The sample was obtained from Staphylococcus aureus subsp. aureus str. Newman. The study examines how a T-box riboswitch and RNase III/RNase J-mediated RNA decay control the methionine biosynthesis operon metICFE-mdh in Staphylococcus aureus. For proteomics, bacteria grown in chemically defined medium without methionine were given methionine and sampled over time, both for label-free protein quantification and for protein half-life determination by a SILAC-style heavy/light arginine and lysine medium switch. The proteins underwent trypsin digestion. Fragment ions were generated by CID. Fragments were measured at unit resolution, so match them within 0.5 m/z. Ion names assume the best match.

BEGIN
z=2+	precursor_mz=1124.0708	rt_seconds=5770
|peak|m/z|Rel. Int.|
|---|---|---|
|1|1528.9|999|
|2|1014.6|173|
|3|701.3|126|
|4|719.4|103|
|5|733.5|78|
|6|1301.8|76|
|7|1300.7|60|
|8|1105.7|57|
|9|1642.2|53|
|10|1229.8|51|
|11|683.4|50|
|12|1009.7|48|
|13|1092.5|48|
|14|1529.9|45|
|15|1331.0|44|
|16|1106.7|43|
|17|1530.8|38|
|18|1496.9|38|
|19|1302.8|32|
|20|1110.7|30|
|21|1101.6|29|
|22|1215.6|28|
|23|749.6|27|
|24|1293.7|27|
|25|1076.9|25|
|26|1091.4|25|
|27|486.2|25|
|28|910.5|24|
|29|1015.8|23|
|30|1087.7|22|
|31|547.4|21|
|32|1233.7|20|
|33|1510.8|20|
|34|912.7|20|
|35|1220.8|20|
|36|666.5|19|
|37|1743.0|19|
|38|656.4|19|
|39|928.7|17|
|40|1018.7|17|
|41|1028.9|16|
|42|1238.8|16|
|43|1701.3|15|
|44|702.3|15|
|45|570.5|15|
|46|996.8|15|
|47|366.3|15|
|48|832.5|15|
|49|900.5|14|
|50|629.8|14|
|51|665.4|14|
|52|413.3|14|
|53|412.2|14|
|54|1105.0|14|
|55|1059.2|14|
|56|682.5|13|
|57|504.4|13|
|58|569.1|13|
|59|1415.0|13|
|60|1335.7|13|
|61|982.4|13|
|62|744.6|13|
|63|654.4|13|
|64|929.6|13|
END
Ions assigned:
547.4,y4
701.3,b7-H2O
719.4,b7
733.5,y6
1014.6,y9
1015.8,y9 isotope
1087.7,b11-H2O
1105.7,b11
1106.7,b11 isotope
1215.6,b12-H2O
1229.8,y11
1233.7,b12
1496.9,b15-H2O
1510.8,y14-H2O
1528.9,y14
1529.9,y14 isotope
1642.2,y15
Peptide: MASSQTIPTTSQPAIGEWITK
Posterior probability: 99%
Runners-up: nothing close
Mods: none; Elemental formula: C98H159N25O33S; Theoretical neutral mass: 2246.1253 Da; Mass error: +0.8 ppm; Intensity explained: 64%; Bonds covered: 7 of 20; Precursor neutral mass: 2246.127 Da